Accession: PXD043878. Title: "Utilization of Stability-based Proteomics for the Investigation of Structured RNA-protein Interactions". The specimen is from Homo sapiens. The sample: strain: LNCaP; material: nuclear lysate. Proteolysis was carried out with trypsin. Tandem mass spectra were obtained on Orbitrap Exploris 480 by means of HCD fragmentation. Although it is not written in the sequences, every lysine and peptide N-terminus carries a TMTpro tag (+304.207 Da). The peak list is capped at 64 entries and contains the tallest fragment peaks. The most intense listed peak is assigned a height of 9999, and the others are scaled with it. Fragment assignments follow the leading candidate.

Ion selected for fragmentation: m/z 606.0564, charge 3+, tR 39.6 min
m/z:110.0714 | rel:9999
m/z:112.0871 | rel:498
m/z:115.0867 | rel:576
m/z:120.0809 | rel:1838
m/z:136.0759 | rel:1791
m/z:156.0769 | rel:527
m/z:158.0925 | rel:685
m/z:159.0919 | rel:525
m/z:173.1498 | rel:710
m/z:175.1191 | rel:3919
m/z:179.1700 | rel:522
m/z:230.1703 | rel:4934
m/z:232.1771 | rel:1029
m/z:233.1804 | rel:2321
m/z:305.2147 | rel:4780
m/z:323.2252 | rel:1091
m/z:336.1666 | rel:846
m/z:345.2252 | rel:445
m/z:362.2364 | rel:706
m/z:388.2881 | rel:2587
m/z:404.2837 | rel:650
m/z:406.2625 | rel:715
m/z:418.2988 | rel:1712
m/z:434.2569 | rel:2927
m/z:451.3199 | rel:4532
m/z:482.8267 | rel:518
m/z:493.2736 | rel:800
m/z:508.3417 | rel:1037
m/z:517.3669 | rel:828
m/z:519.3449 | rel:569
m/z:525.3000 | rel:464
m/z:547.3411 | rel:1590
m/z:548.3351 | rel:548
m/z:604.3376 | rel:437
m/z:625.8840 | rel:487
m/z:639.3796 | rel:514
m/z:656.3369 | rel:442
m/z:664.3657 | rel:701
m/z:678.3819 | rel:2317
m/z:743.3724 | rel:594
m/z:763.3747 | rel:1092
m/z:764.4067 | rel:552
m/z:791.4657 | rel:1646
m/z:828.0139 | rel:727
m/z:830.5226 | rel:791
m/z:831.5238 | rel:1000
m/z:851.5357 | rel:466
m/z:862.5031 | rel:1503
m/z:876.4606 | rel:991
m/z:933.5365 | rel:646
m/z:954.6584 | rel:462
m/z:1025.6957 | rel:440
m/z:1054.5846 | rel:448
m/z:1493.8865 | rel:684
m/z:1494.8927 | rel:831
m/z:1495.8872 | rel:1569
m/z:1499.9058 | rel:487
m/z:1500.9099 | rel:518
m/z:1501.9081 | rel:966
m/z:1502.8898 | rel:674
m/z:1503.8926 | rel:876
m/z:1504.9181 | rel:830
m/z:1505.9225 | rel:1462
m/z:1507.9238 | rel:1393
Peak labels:
y1	451.3199
y3	954.6584
y4	1025.6957
b1	434.2569
b2	547.3411
b3	678.3819
b4	791.4657
b5	862.5031
b6	933.5365
a1	406.2625
a2	519.3449
whole tag	305.2147
Likeliest peptide: EIMLAAKK
Match confidence: confident
Matched intensity: 26%
Stretches of unproven order: none